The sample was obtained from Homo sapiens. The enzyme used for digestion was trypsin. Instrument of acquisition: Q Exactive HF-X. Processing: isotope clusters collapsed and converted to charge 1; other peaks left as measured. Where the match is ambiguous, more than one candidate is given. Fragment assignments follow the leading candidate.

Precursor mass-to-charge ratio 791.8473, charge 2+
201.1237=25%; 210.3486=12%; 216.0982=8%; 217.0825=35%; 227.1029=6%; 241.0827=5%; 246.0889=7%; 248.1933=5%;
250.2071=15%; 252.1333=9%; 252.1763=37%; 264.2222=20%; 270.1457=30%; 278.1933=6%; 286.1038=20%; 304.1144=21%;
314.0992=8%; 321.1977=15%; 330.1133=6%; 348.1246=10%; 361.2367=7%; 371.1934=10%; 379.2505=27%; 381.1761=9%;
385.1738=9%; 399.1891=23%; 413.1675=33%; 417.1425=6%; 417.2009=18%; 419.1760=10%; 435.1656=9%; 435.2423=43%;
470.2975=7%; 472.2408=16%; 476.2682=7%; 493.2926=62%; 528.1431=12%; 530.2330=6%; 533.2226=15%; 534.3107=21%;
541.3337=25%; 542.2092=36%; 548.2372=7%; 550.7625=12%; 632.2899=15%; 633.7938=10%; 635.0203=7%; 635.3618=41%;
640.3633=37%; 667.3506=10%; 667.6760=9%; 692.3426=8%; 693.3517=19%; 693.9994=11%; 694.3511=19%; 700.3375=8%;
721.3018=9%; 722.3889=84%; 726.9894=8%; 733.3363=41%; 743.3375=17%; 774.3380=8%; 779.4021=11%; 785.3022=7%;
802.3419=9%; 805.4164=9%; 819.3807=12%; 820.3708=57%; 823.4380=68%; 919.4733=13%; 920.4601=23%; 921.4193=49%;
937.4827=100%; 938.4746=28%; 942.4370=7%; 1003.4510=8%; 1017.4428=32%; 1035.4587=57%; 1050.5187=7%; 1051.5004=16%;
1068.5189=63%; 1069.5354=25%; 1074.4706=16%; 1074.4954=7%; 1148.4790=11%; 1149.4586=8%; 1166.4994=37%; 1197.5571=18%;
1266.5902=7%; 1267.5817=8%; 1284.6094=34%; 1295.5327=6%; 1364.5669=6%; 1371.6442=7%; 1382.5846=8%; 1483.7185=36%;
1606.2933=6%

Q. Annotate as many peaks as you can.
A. 201.1237 b(2), 216.0982 internal-NT, 217.0825 internal-SE, 252.1763 y(2), 270.1457 b(3)-H2O, 286.1038 internal-SSE-H2O, 304.1144 internal-SSE, 321.1977 y(3)-H3PO4, 330.1133 internal-SEM-H2O, 348.1246 internal-SEM, 399.1891 b(4)-H2O, 417.2009 b(4), 419.1760 y(3), 435.2423 y(4)-H3PO4, 530.2330 b(5)-H2O, 533.2226 y(4), 534.3107 y(5)-H3PO4, 548.2372 b(5), 632.2899 y(5), 635.3618 y(6)-H3PO4, 722.3889 y(7)-H3PO4, 733.3363 y(6), 820.3708 y(7), 823.4380 y(8)-H3PO4, 921.4193 y(8), 937.4827 y(9)-H3PO4, 1017.4428 y(9)-H2O, 1035.4587 y(9), 1068.5189 y(10)-H3PO4, 1148.4790 y(10)-H2O, 1149.4586 y(10)-NH3, 1166.4994 y(10), 1197.5571 y(11)-H3PO4, 1284.6094 y(12)-H3PO4, 1295.5327 y(11), 1364.5669 y(12)-H2O, 1371.6442 y(13)-H3PO4, 1382.5846 y(12)

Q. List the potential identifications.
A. LSSEMNTSTVNS[Phospho]AR[Label:13C(6)]
How sure: 99%
Next best: none close

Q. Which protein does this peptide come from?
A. Lamin-B1 (LMNB1, P20700), residues 277 to 290.

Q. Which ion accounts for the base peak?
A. At m/z 937.4827 the ion is y(9)-H3PO4, which denotes the last 9 residues (NTSTVNSAR), charge 1+ after loss of phosphoric acid.

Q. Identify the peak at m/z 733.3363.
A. The signal at m/z 733.3363 is annotated y(6): the last 6 residues (TVNSAR), charge 1+.